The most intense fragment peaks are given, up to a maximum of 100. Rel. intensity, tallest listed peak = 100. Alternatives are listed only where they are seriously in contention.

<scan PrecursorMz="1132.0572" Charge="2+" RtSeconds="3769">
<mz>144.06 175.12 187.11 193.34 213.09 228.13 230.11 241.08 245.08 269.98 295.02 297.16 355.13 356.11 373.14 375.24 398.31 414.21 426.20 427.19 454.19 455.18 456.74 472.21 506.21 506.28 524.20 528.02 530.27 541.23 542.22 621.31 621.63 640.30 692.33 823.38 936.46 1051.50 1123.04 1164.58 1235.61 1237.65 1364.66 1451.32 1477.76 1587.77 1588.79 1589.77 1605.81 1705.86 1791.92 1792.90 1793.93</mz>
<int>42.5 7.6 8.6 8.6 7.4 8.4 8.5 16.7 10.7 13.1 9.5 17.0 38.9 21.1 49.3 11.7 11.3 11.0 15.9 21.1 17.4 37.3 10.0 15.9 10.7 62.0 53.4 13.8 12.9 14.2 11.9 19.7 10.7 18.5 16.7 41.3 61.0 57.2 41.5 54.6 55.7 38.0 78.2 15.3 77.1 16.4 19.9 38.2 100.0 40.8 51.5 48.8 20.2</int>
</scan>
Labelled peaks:
- y1+, 175.12
- y3+, 375.24
- y4+, 506.28
- y5+, 621.31
- y6+, 692.33
- y7+, 823.38
- y8+, 936.46
- y9+, 1051.50
- y10+, 1164.58
- y11+, 1235.61
- y12+, 1364.66
- y13+, 1477.76
- y14+, 1605.81
- y16+, 1791.92
- b3+, 373.14
- b4+, 472.21
- y14-H2O+, 1587.77
- y14-NH3+, 1588.79
- b2-NH3+, 241.08
- b3-H2O+, 355.13
- b3-NH3+, 356.11
- b4-H2O+, 454.19
- b4-NH3+, 455.18
- b5-H2O+, 541.23
- b5-NH3+, 542.22
- b6-H2O+, 640.30
- a2+, 230.11
- precursor-H2O++, 1123.04
- int. VS, 187.11
- int. VQ, 228.13
- int. ED, 245.08
Peptide call: QEDVSVQLEALDIMADMLSR
Conf.: secure, 99%
Modified residues: none | Elemental formula: C94H159N25O35S2 | Precursor error: +5.6 ppm | Explained intensity: 69% | Bond coverage: 15 of 19 | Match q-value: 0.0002 | Protein: Cullin-associated NEDD8-dissociated protein 1 (CAND1, Q86VP6) | Protein's organism: Homo sapiens

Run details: The sample is from Homo sapiens. Sample conditions: material: lens fiber cells; extract: urea-insoluble fraction; lens region: outer nucleus. The digest was prepared with trypsin. Spectra were recorded on Q Exactive using HCD fragmentation.